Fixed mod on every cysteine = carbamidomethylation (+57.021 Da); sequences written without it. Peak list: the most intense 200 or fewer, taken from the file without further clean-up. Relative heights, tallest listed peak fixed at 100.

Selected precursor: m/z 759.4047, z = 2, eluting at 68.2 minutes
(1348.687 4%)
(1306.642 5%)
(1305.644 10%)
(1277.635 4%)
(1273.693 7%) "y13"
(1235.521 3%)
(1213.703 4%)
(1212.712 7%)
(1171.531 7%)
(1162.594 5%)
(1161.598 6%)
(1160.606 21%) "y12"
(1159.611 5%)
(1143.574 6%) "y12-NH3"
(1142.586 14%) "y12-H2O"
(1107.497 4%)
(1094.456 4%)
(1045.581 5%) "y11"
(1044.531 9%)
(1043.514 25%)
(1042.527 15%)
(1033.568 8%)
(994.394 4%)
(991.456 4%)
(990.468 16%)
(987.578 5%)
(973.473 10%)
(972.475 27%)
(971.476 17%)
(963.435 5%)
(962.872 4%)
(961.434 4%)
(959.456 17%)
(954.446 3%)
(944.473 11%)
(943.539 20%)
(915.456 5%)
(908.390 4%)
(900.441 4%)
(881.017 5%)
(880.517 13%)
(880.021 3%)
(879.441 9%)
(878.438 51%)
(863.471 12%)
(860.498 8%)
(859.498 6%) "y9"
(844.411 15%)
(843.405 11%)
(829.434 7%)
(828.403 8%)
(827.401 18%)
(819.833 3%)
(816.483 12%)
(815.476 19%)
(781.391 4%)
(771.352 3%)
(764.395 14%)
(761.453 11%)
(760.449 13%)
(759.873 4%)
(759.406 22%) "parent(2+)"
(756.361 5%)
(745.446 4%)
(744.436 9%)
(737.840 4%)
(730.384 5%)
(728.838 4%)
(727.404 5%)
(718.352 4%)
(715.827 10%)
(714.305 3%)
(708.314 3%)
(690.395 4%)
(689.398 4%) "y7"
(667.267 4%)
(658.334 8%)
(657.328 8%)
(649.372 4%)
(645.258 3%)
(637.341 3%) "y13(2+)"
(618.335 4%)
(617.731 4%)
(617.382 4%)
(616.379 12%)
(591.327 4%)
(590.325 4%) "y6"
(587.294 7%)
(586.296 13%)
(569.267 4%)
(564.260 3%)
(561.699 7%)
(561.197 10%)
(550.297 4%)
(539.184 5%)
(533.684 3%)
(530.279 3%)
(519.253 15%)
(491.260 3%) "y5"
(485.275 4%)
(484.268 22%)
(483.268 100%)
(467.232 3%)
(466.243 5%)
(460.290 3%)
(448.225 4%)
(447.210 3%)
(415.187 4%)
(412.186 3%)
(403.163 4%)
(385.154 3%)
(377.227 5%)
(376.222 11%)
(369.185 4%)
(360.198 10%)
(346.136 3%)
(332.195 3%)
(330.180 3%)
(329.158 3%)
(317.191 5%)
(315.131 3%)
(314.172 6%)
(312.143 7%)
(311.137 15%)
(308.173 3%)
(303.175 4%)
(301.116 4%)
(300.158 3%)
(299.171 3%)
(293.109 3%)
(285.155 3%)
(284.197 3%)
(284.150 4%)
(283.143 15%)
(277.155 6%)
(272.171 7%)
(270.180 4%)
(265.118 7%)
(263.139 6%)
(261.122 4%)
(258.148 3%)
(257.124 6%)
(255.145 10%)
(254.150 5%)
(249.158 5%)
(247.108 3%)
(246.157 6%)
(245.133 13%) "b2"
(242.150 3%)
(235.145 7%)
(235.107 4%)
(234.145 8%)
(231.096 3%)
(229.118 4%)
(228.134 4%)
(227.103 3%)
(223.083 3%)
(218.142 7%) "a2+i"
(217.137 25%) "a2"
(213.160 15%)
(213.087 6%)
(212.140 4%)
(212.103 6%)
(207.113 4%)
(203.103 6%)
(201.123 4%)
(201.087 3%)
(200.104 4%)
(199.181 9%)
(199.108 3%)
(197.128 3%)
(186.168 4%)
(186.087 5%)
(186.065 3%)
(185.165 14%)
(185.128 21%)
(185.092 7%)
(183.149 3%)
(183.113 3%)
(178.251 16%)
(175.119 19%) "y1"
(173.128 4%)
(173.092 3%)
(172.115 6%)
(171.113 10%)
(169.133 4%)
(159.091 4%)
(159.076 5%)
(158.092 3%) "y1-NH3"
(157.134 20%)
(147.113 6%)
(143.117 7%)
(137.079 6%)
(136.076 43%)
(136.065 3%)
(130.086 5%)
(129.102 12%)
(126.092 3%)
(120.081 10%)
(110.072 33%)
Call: MILDGQ[+0.9840]VAVVTGASR (likely)
Observed mass: 1516.795 Da

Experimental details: The sample analysed here came from Moorella thermoacetica ATCC 39073. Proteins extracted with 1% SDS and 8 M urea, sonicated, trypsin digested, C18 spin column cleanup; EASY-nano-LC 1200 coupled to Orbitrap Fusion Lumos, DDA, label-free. Sample details: strain: ATCC 39073. Proteolysis: trypsin. Measured on Orbitrap Fusion Lumos (HCD).